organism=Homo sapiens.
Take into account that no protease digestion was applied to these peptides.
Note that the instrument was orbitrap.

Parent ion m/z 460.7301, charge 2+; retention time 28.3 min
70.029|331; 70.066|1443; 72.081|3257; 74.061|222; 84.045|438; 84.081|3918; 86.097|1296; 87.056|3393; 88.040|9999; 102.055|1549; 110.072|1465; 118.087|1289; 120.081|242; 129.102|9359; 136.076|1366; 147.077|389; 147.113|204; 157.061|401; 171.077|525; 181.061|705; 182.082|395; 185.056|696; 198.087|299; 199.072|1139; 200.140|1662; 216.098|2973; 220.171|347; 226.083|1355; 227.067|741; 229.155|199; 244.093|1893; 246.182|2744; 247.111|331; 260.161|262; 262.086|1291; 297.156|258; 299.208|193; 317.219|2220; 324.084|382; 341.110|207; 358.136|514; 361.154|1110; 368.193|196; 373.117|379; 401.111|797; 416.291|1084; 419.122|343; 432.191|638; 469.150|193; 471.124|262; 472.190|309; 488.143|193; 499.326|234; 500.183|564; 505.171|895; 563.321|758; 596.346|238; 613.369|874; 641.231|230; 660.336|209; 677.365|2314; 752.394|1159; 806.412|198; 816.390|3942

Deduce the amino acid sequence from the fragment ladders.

The precursor at m/z 460.7301 with charge 2+ has a neutral mass of 919.446 Da.

y ladder, starting at 19.018 for water plus a proton, read from the C-terminus:
y1 118.087: +99.069 = V
y2 246.182: +128.095 = K
y3 317.219: +71.037 = A
y4 416.291: +99.072 = V
y5 563.321: +147.030 = M(+15.99)
y6 677.365: +114.044 = N
y7 806.412: +129.047 = E
Remainder from the last y ion to MH+: 114.04 = N

b series, N-terminal end first, starting from the mass of a proton (1.007):
b2 244.093: +243.086 = a gap (could be D + Q, or E + N, or G + W, in either order)
b3 358.136: +114.043 = N
b4 505.171: +147.035 = M(+15.99)

The matched peptide reads NENM[Oxidation]VAKV and has a calculated mass of 919.443 Da.

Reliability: firm, 99%
Identified fragments: 84.081 is K-NH3 immonium, 87.056 is a(1), 72.081 is V immonium, 216.098 is a(2), 246.182 is y(2), 677.365 is y(6), 317.219 is y(3), 244.093 is b(2), 102.055 is E immonium, 226.083 is b(2)-H2O, 118.087 is y(1), 361.154 is int. NM[Oxidation]V, 416.291 is y(4), 505.171 is b(4), 613.369 is y(6)-CH4SO, 563.321 is y(5), 227.067 is b(2)-NH3, 432.191 is int. NM[Oxidation]VA, 358.136 is b(3), 84.045 is E-H2O immonium, 499.326 is y(5)-CH4SO, 660.336 is y(6)-NH3, 341.110 is b(3)-NH3, 229.155 is y(2)-NH3, 806.412 is y(7), 299.208 is y(3)-H2O, 488.143 is b(4)-NH3